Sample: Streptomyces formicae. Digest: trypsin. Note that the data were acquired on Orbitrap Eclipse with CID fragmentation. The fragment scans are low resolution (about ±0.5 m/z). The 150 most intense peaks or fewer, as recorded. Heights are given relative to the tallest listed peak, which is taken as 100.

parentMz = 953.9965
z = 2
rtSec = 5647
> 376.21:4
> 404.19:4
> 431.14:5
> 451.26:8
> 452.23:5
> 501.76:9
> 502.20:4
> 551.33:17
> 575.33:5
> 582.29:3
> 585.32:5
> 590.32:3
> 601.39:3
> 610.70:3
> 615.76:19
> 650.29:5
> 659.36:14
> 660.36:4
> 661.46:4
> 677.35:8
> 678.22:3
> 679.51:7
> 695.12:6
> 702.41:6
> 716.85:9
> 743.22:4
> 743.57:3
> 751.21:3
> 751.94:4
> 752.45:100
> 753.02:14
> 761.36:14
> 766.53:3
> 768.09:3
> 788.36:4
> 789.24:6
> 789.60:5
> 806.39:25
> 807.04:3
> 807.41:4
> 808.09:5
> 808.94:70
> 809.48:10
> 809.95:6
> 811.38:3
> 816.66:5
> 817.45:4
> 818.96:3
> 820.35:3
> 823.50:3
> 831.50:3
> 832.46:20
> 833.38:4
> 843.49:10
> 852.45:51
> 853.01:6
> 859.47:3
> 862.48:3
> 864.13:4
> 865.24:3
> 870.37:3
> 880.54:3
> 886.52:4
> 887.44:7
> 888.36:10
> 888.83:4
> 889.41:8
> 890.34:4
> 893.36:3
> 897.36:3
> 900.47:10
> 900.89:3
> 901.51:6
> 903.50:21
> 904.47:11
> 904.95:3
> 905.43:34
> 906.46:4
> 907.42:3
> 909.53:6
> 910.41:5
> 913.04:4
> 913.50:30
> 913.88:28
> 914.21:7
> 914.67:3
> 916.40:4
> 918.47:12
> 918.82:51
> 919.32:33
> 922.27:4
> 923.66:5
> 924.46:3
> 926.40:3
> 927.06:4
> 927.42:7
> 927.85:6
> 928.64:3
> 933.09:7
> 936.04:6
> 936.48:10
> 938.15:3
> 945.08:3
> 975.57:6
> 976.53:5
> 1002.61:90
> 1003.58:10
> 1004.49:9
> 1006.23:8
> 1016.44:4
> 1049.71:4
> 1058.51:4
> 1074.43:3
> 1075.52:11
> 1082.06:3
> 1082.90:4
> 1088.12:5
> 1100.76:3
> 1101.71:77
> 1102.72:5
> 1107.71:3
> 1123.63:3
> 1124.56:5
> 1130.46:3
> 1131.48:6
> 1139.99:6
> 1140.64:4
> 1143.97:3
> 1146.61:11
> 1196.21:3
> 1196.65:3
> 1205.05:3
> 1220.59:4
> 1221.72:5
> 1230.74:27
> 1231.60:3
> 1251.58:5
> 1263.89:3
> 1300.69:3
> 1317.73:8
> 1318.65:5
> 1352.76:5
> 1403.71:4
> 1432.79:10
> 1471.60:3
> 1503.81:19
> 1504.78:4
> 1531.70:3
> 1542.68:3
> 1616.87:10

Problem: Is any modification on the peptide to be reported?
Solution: Yes, this peptide has a TMTpro tag on the N-terminus.

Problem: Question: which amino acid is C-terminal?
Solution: Alanine [A].

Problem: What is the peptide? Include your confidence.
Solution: (tmtpro)-AQAWAAVVESDALSNA
Certainty: 0.99

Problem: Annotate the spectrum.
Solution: 1002.61 = b7 | 1101.71 = b8 | 905.43 = y9 | 1230.74 = b9 | 806.39 = y8 | 903.50 = b6 | 832.46 = b5 | 1503.81 = b12 | 761.36 = b4 | 659.36 = y7-18 | 1075.52 = y11 | 904.47 = b6 iso1 | 1146.61 = y12 | 1003.58 = b7 iso1 | 888.36 = y9-17 | 1616.87 = b13 | 1432.79 = b11 | 1004.49 = y10 | 677.35 = y7 | 1317.73 = b10 | 887.44 = y9-18 | 1102.72 = b8 iso1 | 1318.65 = b10 iso1 | 575.33 = b3 | 404.19 = y4 | 886.52 = b6-17 | 833.38 = b5 iso1 | 1058.51 = y11-17 | 906.46 = y9 iso1 | 376.21 = b1 | 1403.71 = y14 | 1504.78 = b12 iso1 | 788.36 = y8-18 | 590.32 = y6 | 1300.69 = b10-17 | 678.22 = y7 iso1 | 1531.70 = y15 | 1231.60 = b9 iso1

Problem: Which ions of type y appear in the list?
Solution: y4, y6, y7, y8, y9, y10, y11, y12, y14 and y15.